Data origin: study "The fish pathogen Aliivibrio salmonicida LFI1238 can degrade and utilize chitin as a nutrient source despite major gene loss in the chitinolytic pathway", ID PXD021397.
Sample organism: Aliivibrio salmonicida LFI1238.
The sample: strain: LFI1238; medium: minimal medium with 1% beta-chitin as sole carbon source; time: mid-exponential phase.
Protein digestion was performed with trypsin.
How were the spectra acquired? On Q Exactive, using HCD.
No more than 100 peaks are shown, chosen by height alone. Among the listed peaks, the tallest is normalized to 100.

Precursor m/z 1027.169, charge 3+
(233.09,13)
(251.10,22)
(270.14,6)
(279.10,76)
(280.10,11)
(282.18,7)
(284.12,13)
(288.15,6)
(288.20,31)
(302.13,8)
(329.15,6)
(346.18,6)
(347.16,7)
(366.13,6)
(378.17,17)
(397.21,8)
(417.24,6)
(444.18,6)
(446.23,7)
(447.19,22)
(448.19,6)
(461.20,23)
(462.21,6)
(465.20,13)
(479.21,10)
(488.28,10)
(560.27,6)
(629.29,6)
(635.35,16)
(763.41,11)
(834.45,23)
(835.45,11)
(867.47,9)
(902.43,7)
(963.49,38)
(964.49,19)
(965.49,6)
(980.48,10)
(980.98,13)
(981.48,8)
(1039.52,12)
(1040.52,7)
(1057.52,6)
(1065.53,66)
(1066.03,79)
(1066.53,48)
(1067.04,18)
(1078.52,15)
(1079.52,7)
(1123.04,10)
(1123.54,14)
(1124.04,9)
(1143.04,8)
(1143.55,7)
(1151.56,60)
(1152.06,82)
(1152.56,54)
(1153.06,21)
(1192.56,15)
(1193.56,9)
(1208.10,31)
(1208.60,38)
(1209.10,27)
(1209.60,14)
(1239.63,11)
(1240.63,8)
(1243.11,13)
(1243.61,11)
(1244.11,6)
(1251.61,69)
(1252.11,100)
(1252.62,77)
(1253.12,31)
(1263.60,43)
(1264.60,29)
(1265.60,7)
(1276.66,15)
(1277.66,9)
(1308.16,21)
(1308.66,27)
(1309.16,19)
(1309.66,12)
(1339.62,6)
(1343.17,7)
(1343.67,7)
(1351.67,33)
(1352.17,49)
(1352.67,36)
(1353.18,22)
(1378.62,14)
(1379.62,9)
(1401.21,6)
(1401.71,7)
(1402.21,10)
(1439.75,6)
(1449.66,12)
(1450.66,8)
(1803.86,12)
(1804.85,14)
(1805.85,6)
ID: YDVSLSLGDGLRPGSIADANDEAQFAELR [0.99]
Molecular formula: C132H207N37O48
Explained intensity: 90%
Protein: Phosphomethylpyrimidine synthase (thiC, B6EGV1)
Measured neutral mass: 3078.485 Da
Fragment assignments: y2 at 288.20, y3 at 417.24, y4 at 488.28, y5 at 635.35, y6 at 763.41, y7 at 834.45, y8 at 963.49, y9 at 1078.52, y10 at 1192.56, y11 at 1263.60, y12 at 1378.62, y13 at 1449.66, y17 at 1803.86, y17(2+) at 902.43, y18(2+) at 980.48, y20(2+) at 1065.53, y21(2+) at 1123.04, y22(2+) at 1151.56, y23(2+) at 1208.10, y24(2+) at 1251.61, y25(2+) at 1308.16, y26(2+) at 1351.67, y27(2+) at 1401.21, b2 at 279.10, b3 at 378.17, b4 at 465.20, b12 at 1276.66, y22-NH3(2+) at 1143.04, y24-NH3(2+) at 1243.11, b4-H2O at 447.19, b5-H2O at 560.27, a2 at 251.10, internal SLS-H2O at 270.14, internal DVS-H2O at 284.12, internal SLS at 288.15, internal DVS at 302.13, b2 13C at 280.10, b4-H2O 13C at 448.19, y7 13C at 835.45, y8 13C at 964.49, y8 13C2 at 965.49, y18(2+) 13C at 980.98, y18(2+) 13C2 at 981.48, y20(2+) 13C at 1066.03, y20(2+) 13C2 at 1066.53, y20(2+) 13C3 at 1067.04, y9 13C at 1079.52, y21(2+) 13C at 1123.54, y21(2+) 13C2 at 1124.04, y22-NH3(2+) 13C at 1143.55, y22(2+) 13C at 1152.06, y22(2+) 13C2 at 1152.56, y22(2+) 13C3 at 1153.06, y10 13C at 1193.56, y23(2+) 13C at 1208.60, y23(2+) 13C2 at 1209.10, y23(2+) 13C3 at 1209.60, y24-NH3(2+) 13C at 1243.61, y24-NH3(2+) 13C2 at 1244.11, y24(2+) 13C at 1252.11, y24(2+) 13C2 at 1252.62, y24(2+) 13C3 at 1253.12, y11 13C at 1264.60, y11 13C2 at 1265.60, b12 13C at 1277.66, y25(2+) 13C at 1308.66, y25(2+) 13C2 at 1309.16, y25(2+) 13C3 at 1309.66, y26(2+) 13C at 1352.17, y26(2+) 13C2 at 1352.67, y26(2+) 13C3 at 1353.18, y12 13C at 1379.62, y27(2+) 13C at 1401.71, y27(2+) 13C2 at 1402.21, y13 13C at 1450.66, y17 13C at 1804.85, y17 13C2 at 1805.85